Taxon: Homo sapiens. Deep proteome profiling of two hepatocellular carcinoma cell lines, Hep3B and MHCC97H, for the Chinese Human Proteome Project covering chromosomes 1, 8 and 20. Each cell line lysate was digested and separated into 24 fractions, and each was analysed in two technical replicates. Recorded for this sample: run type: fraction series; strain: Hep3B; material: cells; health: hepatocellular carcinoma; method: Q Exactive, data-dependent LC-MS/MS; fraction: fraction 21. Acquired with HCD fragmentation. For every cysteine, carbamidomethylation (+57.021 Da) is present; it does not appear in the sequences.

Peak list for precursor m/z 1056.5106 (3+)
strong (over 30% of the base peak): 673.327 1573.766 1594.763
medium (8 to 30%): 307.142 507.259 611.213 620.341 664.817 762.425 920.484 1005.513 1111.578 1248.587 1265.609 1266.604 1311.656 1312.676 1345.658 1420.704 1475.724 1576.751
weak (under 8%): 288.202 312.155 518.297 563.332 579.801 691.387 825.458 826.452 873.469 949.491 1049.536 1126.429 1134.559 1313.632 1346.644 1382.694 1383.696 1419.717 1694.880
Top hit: GKMDRQ[Deamidated]MFLATWKDIPNENEAQFQIR, 65%; GKMDRQMFLATWKDIPNENEAQFQIR with an M+1 precursor, 25%
Protein match: AP-1 complex subunit beta-1 (AP1B1, Q10567)
Fragment ions (first sequence):
  288.202 y2
  563.332 y4
  664.817 y11-NH3^2
  673.327 y11^2
  691.387 y5
  762.425 y6
  873.469 y7-H2O
  1005.513 y8
  1134.559 y9
  1248.587 y10
  1345.658 y11
  1573.766 y13
  1576.751 b13-H2O
  1594.763 b13